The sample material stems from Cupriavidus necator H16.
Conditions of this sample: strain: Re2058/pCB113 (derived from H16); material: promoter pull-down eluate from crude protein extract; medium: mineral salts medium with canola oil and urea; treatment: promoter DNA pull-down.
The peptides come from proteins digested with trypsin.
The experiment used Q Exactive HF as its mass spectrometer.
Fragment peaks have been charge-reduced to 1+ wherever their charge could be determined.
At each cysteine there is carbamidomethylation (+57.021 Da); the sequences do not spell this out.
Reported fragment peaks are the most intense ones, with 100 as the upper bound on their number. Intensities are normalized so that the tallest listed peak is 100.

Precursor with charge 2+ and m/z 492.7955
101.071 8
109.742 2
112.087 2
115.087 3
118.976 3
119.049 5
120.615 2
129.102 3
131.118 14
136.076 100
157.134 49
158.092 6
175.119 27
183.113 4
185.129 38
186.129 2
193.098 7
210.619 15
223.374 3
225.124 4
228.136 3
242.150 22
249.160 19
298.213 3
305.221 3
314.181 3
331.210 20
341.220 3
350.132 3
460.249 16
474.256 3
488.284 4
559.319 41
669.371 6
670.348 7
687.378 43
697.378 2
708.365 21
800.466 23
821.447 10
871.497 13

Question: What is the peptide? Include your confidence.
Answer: LAIQVEGVR
Confidence: 99%

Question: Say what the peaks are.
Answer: imm. Q (101.071); imm. R-NH3 (112.087); a2 (157.134); y1-NH3 (158.092); y1 (175.119); b2 (185.129); QV internal (228.136); IQ internal (242.150); b3 (298.213); y3-NH3 (314.181); y3 (331.210); IQV internal (341.220); y4 (460.249); y5 (559.319); y6-H2O (669.371); y6-NH3 (670.348); y6 (687.378); y7 (800.466); y8 (871.497)

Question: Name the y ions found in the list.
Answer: y1, y3, y4, y5, y6, y7 and y8.